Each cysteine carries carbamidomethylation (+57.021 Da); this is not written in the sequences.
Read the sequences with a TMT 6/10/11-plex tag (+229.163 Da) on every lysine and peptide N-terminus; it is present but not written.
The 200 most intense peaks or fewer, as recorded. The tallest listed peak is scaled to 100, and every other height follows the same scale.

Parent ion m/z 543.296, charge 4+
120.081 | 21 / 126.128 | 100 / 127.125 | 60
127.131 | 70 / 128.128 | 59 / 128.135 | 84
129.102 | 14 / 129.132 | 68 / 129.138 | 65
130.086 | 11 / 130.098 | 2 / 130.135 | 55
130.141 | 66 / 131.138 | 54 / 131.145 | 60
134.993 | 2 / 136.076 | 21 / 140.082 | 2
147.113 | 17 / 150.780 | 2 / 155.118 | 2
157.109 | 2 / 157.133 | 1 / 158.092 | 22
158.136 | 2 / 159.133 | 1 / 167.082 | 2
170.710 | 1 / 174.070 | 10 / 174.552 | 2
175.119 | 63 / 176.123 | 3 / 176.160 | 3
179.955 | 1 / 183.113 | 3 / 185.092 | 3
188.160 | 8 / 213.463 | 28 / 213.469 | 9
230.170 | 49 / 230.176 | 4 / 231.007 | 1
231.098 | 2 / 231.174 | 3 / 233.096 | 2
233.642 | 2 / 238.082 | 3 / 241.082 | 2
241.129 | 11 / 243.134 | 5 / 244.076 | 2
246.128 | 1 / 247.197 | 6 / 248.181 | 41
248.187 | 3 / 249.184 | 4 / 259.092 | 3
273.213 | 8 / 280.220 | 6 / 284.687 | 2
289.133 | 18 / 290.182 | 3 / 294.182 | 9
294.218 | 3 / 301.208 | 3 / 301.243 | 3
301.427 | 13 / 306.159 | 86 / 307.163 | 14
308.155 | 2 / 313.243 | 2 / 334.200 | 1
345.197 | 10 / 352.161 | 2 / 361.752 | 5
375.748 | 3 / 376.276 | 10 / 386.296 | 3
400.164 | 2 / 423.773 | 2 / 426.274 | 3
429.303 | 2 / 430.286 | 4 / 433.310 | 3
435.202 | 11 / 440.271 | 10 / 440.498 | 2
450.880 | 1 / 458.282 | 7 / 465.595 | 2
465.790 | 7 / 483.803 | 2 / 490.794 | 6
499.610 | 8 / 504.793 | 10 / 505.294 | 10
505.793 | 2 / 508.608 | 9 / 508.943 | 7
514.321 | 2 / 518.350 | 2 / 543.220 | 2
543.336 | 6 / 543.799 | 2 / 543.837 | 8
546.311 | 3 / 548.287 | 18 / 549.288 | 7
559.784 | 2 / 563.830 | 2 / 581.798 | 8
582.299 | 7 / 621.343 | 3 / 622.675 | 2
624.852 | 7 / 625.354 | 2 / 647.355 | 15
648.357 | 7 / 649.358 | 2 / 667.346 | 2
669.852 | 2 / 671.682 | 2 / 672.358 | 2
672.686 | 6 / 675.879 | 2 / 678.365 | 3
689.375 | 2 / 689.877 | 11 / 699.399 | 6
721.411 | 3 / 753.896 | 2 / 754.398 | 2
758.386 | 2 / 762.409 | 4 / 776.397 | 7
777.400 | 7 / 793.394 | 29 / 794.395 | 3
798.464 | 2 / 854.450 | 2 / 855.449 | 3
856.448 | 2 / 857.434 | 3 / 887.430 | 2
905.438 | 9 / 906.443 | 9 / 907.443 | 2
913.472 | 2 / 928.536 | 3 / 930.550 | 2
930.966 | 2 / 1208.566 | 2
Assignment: KYEETREEVLEMR
Estimated confidence: confident
Alternative assignments: none in contention
PTMs: only the fixed ones; Formula: C88[13C]8H158N22[15N]2O30S; Intensity explained: 71%; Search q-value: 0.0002; Source protein: Transforming acidic coiled-coil-containing protein 1 (Tacc1, Q6Y685); Species: Mus musculus; Observed mass: 2169.155 Da
Fragment assignments: reporter at 126.128, reporter at 127.125, reporter at 127.131, reporter at 128.128, reporter at 128.135, reporter at 129.132, reporter at 129.138, reporter at 130.135, reporter at 130.141, reporter at 131.138, reporter at 131.145, Imm-Y at 136.076, y1-H2O+ at 157.109, y1-NH3+ at 158.092, y1+ at 175.119, y1+ isotope at 176.123, whole tag at 230.170, internal-ET at 231.098, internal-EE-H2O at 241.082, internal-LE at 243.134, internal-EE at 259.092, y2-NH3+ at 289.133, b1++ at 294.218, y2+ at 306.159, y2+ isotope at 307.163, b2++ at 375.748, y3+ at 435.202, b3++ at 440.271, b7+++ at 465.595, b4++ at 504.793, b4++ isotope at 505.294, b4++ 2nd isotope at 505.793, b8+++ at 508.608, b8+++ isotope at 508.943, b5-H2O++ at 546.311, y4+ at 548.287, y4+ isotope at 549.288, y9++ at 581.798, y9++ isotope at 582.299, b6-NH3++ at 624.852, b6-NH3++ isotope at 625.354, y5+ at 647.355, y5+ isotope at 648.357, y5+ 2nd isotope at 649.358, b7-NH3++ at 689.375, b8-NH3++ at 753.896, b8-NH3++ isotope at 754.398, y6-H2O+ at 758.386, b8++ at 762.409, y6+ at 776.397, y7-H2O+ at 887.430, y7+ at 905.438, y7+ isotope at 906.443, y7+ 2nd isotope at 907.443

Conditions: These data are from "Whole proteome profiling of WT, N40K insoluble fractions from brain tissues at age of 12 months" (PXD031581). Species of origin: Mus musculus. Sample conditions: run type: fraction series; material: hippocampus; time: 12 months of age; extract: RIPA-insoluble fraction (8 M urea, 2% SDS); tmt mix: wild type and N40K transgenic; fraction: 35. The enzyme used for digestion was trypsin. Measured on Q Exactive HF (HCD).